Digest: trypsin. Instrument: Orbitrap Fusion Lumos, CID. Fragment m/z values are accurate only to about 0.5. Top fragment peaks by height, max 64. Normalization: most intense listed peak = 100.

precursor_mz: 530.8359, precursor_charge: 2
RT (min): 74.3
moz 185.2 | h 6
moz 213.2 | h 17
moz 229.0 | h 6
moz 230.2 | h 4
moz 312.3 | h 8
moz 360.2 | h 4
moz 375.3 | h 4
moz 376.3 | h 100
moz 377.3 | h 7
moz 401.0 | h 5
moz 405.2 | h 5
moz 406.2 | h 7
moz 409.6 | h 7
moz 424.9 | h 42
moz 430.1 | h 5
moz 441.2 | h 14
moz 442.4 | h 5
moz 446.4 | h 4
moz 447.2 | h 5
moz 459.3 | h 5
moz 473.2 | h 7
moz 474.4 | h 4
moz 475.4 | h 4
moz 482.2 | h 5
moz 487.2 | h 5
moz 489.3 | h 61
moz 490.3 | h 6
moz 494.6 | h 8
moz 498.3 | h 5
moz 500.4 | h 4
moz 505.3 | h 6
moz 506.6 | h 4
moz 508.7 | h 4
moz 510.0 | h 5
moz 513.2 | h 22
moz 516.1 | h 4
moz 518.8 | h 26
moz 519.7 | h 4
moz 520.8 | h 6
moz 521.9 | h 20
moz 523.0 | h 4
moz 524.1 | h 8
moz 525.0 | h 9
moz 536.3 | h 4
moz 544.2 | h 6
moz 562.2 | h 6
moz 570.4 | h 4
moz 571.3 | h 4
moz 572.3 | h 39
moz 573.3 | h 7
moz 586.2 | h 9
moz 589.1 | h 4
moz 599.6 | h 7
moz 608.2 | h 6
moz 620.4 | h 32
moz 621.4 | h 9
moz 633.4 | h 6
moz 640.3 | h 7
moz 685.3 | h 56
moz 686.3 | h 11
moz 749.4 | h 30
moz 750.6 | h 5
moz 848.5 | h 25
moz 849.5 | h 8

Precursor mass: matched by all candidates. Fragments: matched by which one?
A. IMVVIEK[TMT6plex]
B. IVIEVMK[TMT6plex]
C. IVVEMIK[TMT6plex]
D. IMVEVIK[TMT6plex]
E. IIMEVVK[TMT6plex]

Final answer: C, IVVEMIK[TMT6plex]. Counting the matched b and y ions gives 4 for A, 6 for B, 13 for C, 6 for D and 6 for E.

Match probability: 99%
Explained peaks:
mz,ion
185.2,a2
213.2,b2
312.3,b3
376.3,y1
377.3,y1 iso1
424.9,y5++
441.2,b4
489.3,y2
490.3,y2 iso1
521.9,parent-H2O++
572.3,b5
573.3,b5 iso1
620.4,y3
621.4,y3 iso1
685.3,b6
686.3,b6 iso1
749.4,y4
750.6,y4 iso1
848.5,y5
849.5,y5 iso1